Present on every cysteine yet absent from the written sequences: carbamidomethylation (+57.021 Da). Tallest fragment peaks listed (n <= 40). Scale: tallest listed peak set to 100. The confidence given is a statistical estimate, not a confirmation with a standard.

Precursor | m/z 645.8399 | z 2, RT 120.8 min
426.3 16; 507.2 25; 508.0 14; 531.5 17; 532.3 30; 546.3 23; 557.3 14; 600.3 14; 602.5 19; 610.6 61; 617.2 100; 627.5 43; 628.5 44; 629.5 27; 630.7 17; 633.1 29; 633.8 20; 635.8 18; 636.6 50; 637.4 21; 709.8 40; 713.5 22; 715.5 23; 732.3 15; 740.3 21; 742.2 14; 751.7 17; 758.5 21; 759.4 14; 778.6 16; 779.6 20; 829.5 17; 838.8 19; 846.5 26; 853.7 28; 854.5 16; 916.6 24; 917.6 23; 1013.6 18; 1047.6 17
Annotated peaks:
y5: 532.3
y7: 758.5
y8: 829.5
y9: 916.6
y10: 1047.6
b8: 846.5
b10-17: 1013.6
p-18^2+: 636.6
Candidate sequences:
1) NEMSAILSALNK [0.99]
PTMs: none
Molecular formula: C54H95N15O19S
Theoretical neutral mass: 1289.6649 Da
Backbone bonds with an ion: 6 of 11
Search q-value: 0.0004
Order taken from the database: N1-E2, A9-K12

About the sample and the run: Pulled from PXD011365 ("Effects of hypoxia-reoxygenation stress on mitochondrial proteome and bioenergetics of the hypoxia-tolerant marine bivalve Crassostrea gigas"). Sample: Magallana gigas. Sample conditions: material: gill mitochondria; extract: phosphoprotein-enriched mitochondrial proteins. Proteolysis: trypsin. MS/MS fragmentation: CID. Expect fragment mass errors of up to 0.5 m/z.